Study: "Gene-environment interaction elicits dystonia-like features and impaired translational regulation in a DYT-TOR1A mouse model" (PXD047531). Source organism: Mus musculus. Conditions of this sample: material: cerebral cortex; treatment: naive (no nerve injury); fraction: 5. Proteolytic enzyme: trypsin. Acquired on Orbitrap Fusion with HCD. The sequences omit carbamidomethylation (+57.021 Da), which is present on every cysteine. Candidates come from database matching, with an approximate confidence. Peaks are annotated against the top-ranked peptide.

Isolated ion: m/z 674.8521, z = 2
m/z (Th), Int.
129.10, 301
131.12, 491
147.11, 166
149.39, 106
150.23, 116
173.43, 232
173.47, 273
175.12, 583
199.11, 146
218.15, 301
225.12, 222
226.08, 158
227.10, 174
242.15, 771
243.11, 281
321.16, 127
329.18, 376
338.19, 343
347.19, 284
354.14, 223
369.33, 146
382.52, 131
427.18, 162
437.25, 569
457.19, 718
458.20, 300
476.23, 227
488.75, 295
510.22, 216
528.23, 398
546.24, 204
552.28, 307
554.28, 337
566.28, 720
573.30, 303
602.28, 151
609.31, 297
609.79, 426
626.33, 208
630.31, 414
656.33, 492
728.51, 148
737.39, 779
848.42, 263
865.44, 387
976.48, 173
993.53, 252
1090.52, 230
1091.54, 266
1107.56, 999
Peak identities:
175.12 y1+
225.12 b2-NH3+
242.15 b2+
243.11 int(QN)
321.16 y2-NH3+
338.19 y2+
437.25 y3+
488.75 y8-NH3++
552.28 y4+
554.28 y9++
609.31 y10-H2O++
609.79 y10-NH3++
737.39 y6+
848.42 y7-NH3+
865.44 y7+
976.48 y8-NH3+
993.53 y8+
1090.52 y9-NH3+
1107.56 y9+
Ranking:
1. LQNQQGKDVYR, probability 99%
Chemical formula: C57H93N19O19; Share of listed intensity explained: 47%; Bond coverage: 8 of 10; Taxon: Mus musculus; Order taken from the database: L1-Q2, G6-K7